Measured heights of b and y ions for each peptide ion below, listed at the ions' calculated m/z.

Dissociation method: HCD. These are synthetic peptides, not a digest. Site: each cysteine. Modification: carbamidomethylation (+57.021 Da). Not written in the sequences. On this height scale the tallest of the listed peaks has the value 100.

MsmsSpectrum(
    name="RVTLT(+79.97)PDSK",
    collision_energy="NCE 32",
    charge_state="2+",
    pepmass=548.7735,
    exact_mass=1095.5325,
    mz=[147.113, 234.145, 256.177, 349.172, 357.224, 446.225, 470.309, 651.323, 740.323, 863.402, 950.434],
    intensity=[19, 100, 4, 4, 6, 59, 13, 2, 4, 23, 3],
    assignment=["y1+", "y2+", "b2+", "y3+", "b3+", "y4+", "b4+", "b5+", "y6+", "b7+", "b8+"]
)

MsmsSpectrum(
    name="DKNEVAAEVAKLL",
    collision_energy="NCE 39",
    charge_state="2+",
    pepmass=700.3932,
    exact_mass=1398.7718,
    mz=[132.102, 244.129, 245.186, 358.172, 364.682, 373.281, 429.204, 444.318, 487.215, 543.386, 586.283, 657.320, 672.429, 728.357, 743.466, 814.503, 857.400, 913.572, 956.468, 1027.505, 1042.614, 1156.657],
    intensity=[31, 100, 63, 69, 2, 83, 15, 29, 56, 8, 37, 29, 6, 27, 4, 8, 42, 4, 15, 12, 2, 2],
    assignment=["y1+", "b2+", "y2+", "b3+", "b7++", "y3+", "b8++", "y4+", "b4+", "y5+", "b5+", "b6+", "y6+", "b7+", "y7+", "y8+", "b8+", "y9+", "b9+", "b10+", "y10+", "y11+"]
)

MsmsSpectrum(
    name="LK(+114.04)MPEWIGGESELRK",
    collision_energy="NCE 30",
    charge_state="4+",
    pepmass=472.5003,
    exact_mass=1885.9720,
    mz=[147.113, 273.174, 303.214, 316.690, 330.186, 356.229, 357.186, 381.211, 409.722, 416.298, 438.233, 450.226, 467.577, 487.270, 494.775, 545.341, 587.814, 632.373, 652.336, 700.862, 713.365, 761.415, 818.437, 875.458, 899.444, 988.542],
    intensity=[6, 2, 2, 6, 2, 8, 2, 3, 14, 10, 100, 3, 3, 19, 35, 7, 10, 23, 3, 5, 19, 5, 6, 30, 14, 3],
    assignment=["y1+", "y4++", "y2+", "y5++", "y9+++", "b2+", "b5++", "y6++", "y7++", "y3+", "y8++", "b6++", "y12+++", "b3+", "y9++", "y4+", "y10++", "y5+", "y11++", "y12++", "b5+", "y6+", "y7+", "y8+", "b6+", "y9+"]
)

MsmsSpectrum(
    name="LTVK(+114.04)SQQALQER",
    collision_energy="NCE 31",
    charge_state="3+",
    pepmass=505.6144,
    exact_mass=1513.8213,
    mz=[175.119, 215.139, 273.156, 278.676, 304.162, 308.674, 314.207, 322.192, 372.704, 386.222, 432.220, 450.251, 485.769, 545.304, 556.345, 601.318, 616.341, 650.852, 701.376, 744.400, 771.436, 872.458, 899.495, 959.490, 970.532, 1201.628],
    intensity=[15, 41, 5, 3, 17, 1, 1, 2, 2, 4, 57, 4, 2, 89, 6, 44, 100, 34, 13, 47, 6, 16, 2, 57, 4, 6],
    assignment=["y1+", "b2+", "y4++", "b4++", "y2+", "y5++", "b3+", "b5++", "y6++", "b6++", "y3+", "b7++", "b8++", "y4+", "b4+", "y9++", "y5+", "y10++", "y11++", "y6+", "b6+", "y7+", "b7+", "y8+", "b8+", "y9+"]
)

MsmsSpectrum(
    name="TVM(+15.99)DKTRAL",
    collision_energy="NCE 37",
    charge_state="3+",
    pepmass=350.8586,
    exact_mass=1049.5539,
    mz=[132.102, 201.123, 203.139, 294.695, 352.208, 359.240, 425.726, 460.288, 588.383, 703.410, 850.445],
    intensity=[7, 4, 6, 10, 12, 21, 10, 100, 82, 63, 3],
    assignment=["y1+", "b2+", "y2+", "y5++", "y6++", "y3+", "y7++", "y4+", "y5+", "y6+", "y7+"]
)

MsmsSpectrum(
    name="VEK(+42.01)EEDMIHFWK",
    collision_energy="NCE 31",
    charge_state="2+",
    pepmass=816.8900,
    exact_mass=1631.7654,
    mz=[147.113, 229.118, 333.192, 399.224, 480.261, 528.266, 577.263, 617.319, 702.834, 730.404, 767.356, 772.336, 861.444, 903.376, 976.471, 1016.461, 1105.514, 1153.519, 1234.556, 1300.588, 1404.662, 1486.667, 1533.704],
    intensity=[27, 39, 66, 76, 67, 13, 4, 83, 75, 22, 16, 11, 34, 15, 40, 4, 71, 19, 100, 15, 51, 4, 5],
    assignment=["y1+", "b2+", "y2+", "b3+", "y3+", "b4+", "b9++", "y4+", "y10++", "y5+", "y11++", "b6+", "y6+", "b7+", "y7+", "b8+", "y8+", "b9+", "y9+", "b10+", "y10+", "b11+", "y11+"]
)